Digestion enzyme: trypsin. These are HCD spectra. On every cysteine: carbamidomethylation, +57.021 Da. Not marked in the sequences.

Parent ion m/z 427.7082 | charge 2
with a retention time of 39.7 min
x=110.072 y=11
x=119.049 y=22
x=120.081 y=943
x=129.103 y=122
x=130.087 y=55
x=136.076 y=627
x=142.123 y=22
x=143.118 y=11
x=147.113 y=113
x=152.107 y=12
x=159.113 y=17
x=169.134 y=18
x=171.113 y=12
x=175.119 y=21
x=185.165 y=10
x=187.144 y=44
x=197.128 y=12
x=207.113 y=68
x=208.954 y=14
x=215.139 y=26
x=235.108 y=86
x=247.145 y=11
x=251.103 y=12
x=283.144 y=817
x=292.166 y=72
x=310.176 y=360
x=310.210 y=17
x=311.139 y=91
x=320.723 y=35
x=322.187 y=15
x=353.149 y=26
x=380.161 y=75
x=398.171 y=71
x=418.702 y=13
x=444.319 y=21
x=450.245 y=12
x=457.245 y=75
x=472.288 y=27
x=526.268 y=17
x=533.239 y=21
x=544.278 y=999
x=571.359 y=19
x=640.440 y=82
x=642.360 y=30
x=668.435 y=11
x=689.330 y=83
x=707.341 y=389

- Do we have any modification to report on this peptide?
  Negative.

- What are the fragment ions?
  y(4) at 544.278 | Imm-F at 120.081 | a(2) at 283.144 | Imm-Y at 136.076 | y(5) at 707.341 | y(2) at 310.176 | y(1)-H2O at 129.103 | y(1) at 147.113 | b(2) at 311.139 | internal SF at 235.108 | y(5)-H2O at 689.330 | b(3)-H2O at 380.161 | y(3) at 457.245 | y(2)-H2O at 292.166 | b(3) at 398.171 | internal SF-CO at 207.113 | y(1)-NH3 at 130.087 | y(4)-H2O at 526.268 | prec-H2O(2+) at 418.702 | internal YS at 251.103

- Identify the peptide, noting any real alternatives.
  FYSFYK
Confidence: confident
Other candidates: none